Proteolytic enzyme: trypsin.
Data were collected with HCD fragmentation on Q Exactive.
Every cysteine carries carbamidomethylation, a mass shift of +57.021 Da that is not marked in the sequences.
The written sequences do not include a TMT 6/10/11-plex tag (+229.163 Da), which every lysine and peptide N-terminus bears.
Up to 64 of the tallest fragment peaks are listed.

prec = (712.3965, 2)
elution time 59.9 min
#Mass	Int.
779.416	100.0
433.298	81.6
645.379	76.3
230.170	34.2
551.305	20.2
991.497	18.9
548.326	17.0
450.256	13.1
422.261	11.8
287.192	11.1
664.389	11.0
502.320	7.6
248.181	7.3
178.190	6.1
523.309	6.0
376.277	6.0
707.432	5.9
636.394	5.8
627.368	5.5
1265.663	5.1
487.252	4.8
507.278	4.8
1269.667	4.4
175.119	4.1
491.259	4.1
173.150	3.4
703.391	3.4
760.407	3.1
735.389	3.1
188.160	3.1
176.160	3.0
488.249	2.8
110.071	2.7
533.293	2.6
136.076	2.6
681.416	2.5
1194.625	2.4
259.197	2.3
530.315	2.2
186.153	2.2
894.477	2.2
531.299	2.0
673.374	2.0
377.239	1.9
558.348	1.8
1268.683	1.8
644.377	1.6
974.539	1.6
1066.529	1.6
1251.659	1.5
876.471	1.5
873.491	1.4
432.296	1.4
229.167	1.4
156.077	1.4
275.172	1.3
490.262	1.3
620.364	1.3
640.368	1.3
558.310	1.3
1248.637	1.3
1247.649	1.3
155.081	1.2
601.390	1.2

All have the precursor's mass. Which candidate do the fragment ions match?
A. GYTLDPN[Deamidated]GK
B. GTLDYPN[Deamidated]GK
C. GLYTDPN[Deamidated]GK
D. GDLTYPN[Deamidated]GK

Answer: A (GYTLDPN[Deamidated]GK). b and y ions matched to peaks: 14 for A, 8 for B, 10 for C and 8 for D.

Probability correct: 99%
Peak assignments: immonium Y at 136.076 | cleaved tag at 230.170 | a1+ at 259.197 | b1+ at 287.192 | y1+ at 376.277 | a2+ at 422.261 | y2+ at 433.298 | b2+ at 450.256 | a3+ at 523.309 | y3-H2O+ at 530.315 | y3-NH3+ at 531.299 | b3-H2O+ at 533.293 | y3+ at 548.326 | b3+ at 551.305 | y4-H2O+ at 627.368 | a4+ at 636.394 | y4+ at 645.379 | b4+ at 664.389 | prec-H2O++ at 703.391 | y5+ at 760.407 | b5+ at 779.416 | y6+ at 873.491 | b6+ at 876.471 | y7+ at 974.539 | b7+ at 991.497